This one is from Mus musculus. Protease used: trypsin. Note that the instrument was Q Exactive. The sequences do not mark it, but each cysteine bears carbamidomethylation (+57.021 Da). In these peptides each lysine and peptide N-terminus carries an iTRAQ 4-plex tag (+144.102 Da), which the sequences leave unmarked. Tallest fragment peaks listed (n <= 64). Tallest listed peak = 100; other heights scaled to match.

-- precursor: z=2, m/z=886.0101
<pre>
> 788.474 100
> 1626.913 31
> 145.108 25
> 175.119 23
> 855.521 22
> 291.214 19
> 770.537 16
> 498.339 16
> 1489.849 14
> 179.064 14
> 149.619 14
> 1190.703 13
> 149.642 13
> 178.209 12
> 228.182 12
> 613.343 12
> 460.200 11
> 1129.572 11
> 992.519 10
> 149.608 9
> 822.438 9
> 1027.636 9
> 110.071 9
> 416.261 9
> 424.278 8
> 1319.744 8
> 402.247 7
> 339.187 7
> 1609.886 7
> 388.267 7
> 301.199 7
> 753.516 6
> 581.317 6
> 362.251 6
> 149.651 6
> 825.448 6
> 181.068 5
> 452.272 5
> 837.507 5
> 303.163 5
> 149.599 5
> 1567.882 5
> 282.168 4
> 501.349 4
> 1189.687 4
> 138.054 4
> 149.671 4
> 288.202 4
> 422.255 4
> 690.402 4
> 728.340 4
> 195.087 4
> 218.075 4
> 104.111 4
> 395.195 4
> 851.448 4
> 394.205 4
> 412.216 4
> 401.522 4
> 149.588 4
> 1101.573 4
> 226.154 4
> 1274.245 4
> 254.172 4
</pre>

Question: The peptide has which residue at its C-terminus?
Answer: R = arginine.

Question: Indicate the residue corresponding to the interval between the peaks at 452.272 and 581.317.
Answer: A residue mass of 129.043, that of glutamate (E), matches the observed gap of 129.045.

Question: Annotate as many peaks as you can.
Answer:
145.108,cleaved tag
175.119,y1
770.537,y5
498.339,y4
1489.849,y11
1190.703,y8
1027.636,y7
110.071,imm(H)
424.278,a3
1319.744,y9
339.187,b2
753.516,y5-NH3
581.317,b4
452.272,b3
282.168,b1
288.202,y2
254.172,a1

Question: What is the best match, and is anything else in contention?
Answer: HGIEYQEKPLLR (99%)

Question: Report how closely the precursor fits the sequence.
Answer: That is an error of +1.4 ppm, since the calculated m/z is 886.0089.

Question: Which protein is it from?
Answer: Acyl-CoA 6-desaturase (Fads2, Q9Z0R9), residues 410 to 421.